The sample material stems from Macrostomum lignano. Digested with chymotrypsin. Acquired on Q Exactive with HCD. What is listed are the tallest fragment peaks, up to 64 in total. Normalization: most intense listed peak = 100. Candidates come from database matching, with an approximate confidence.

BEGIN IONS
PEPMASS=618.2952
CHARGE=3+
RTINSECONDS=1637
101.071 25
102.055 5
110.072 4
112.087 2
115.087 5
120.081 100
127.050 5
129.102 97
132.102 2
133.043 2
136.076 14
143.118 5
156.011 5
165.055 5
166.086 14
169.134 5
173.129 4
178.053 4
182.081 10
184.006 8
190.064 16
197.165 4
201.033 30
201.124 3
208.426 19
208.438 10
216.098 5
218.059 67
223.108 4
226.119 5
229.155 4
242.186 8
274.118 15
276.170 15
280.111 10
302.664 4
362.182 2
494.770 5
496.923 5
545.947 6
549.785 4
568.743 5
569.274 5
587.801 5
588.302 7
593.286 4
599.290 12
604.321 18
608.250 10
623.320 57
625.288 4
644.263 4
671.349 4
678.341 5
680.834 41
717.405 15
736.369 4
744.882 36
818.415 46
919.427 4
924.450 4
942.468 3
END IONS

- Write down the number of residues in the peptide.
  Residues: 16.

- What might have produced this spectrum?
  GC(+57.02)FKDAGERDLPQRGF
Reliability: 99%

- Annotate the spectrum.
  166.09,y(1)
223.11,y(2)
604.32,y(5)
302.66,y(5)^2+
717.41,y(6)
494.77,y(8)^2+
587.80,y(10)^2+
623.32,y(11)^2+
680.83,y(12)^2+
744.88,y(13)^2+
496.92,y(13)^3+
818.42,y(14)^2+
545.95,y(14)^3+
599.29,y(15)^3+
218.06,b(2)
608.25,b(5)
568.74,b(10)^2+
625.29,b(11)^2+
362.18,y(3)-NH3
736.37,y(13)-NH3^2+
190.06,a(2)
226.12,PQ internal
276.17,FK internal
101.07,Imm-Q
102.06,Imm-E
112.09,Imm-R-NH3
120.08,Imm-F
133.04,Imm-C(cam)
588.30,y(10)^2+ isotope